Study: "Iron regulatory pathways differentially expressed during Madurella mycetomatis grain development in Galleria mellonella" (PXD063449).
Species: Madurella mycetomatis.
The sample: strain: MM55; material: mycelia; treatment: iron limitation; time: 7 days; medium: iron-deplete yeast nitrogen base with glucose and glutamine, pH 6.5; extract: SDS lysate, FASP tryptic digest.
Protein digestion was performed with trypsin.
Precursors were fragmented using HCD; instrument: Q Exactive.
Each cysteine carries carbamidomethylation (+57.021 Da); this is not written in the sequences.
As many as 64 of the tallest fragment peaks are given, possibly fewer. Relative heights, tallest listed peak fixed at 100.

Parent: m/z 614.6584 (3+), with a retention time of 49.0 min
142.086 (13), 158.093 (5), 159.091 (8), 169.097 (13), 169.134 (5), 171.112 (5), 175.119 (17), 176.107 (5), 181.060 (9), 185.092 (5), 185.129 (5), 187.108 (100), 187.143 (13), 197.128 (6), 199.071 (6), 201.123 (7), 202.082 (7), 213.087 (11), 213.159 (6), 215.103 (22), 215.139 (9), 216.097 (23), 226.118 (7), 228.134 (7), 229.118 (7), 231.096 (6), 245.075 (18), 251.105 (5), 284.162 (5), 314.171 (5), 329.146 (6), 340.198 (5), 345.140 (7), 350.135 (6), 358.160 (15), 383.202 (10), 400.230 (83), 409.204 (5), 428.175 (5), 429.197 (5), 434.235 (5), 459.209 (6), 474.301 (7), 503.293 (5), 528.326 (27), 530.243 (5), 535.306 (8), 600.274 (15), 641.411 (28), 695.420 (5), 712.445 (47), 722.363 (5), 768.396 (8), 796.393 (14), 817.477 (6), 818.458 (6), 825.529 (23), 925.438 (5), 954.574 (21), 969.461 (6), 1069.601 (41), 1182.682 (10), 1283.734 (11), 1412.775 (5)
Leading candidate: DVSQETIDELALKPGAR
Certainty: 99%
Alternative assignments: none
PTMs: none; Mass error: +0.2 ppm; Cleavages seen: 12 of 16; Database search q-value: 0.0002; Measured neutral mass: 1840.953 Da; Termini: one end was not made by the enzyme; Residues whose order the peaks leave open: D1-V2, S3-Q4, P14-A16
Peak annotations:
142.086 13 ?
158.093 5 y1-NH3
159.091 8 ?
169.097 13 ?
169.134 5 ?
171.112 5 ?
175.119 17 y1
176.107 5 ?
181.060 9 ?
185.092 5 ?
185.129 5 int. LA
187.108 100 a2
187.143 13 int. TI-CO
197.128 6 int. TI-H2O
199.071 6 ?
201.123 7 int. ID-CO
202.082 7 ?
213.087 11 int. ET-H2O
213.159 6 ?
215.103 22 b2
215.139 9 int. TI
216.097 23 int. SQ
226.118 7 int. PGA
228.134 7 ?
229.118 7 int. ID
231.096 6 int. ET
245.075 18 int. DE
251.105 5 ?
284.162 5 ?
314.171 5 int. ELA
329.146 6 ?
340.198 5 ?
345.140 7 int. SQE
350.135 6 ?
358.160 15 int. IDE
383.202 10 y4-NH3
400.230 83 y4
409.204 5 ?
428.175 5 ?
429.197 5 int. DELA
434.235 5 ?
459.209 6 int. ETID
474.301 7 ?
503.293 5 ?
528.326 27 y5
530.243 5 ?
535.306 8 y10(2+)
600.274 15 ?
641.411 28 y6
695.420 5 y7-NH3
712.445 47 y7
722.363 5 ?
768.396 8 ?
796.393 14 ?
817.477 6 ?
818.458 6 ?
825.529 23 y8
925.438 5 ?
954.574 21 y9
969.461 6 ?
1069.601 41 y10
1182.682 10 y11
1283.734 11 y12
1412.775 5 y13